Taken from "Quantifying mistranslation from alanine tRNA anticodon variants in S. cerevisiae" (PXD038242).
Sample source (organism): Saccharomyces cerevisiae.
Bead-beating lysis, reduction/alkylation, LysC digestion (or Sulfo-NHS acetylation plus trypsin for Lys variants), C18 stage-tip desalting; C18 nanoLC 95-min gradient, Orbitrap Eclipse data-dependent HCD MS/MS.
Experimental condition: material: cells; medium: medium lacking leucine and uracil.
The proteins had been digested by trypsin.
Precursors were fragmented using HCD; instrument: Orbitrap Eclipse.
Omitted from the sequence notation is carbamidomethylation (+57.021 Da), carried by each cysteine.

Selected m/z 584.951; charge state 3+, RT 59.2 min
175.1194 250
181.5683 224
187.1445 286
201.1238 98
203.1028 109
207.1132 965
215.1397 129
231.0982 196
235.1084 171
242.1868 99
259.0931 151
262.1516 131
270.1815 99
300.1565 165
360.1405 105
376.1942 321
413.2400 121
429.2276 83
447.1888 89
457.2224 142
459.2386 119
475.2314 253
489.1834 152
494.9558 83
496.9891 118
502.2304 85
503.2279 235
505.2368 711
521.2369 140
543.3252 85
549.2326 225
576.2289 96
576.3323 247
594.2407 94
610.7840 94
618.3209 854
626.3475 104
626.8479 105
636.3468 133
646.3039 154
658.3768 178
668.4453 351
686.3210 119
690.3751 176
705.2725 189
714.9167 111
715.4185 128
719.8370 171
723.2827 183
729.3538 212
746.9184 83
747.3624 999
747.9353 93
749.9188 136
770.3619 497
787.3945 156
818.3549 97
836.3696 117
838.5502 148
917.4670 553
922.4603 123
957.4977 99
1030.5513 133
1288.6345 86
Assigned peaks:
  175.1194 y1
  262.1516 y2
  376.1942 y3
  505.2368 y4
  618.3209 y5
  747.3624 y6
  917.4670 y7
  459.2386 y7²⁺
  1030.5513 y8
  1288.6345 y10
  235.1084 b2
  594.2407 b5
  723.2827 b6
  836.3696 b7
  729.3538 y6-H2O
  447.1888 b4-H2O
  576.2289 b5-H2O
  705.2725 b6-H2O
  818.3549 b7-H2O
  207.1132 a2
  203.1028 internal TE-CO
  231.0982 internal TE
  259.0931 internal EE
  300.1565 internal K[Acetyl]E
  360.1405 internal TEE
  413.2400 internal EIK[Acetyl]
  489.1834 internal TEEE
Peptide: SFTEEEIK[Acetyl]ELENSR - 99%
Elemental formula: C74H117N19O30; Bond coverage: 11 of 13; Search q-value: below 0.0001; Source protein: Alpha-1,3-mannosyltransferase MNN1 (MNN1, P39106); Residues: 745-758; Measured neutral mass: 1751.831 Da; Residues whose order the peaks leave open: S1-F2, T3-E4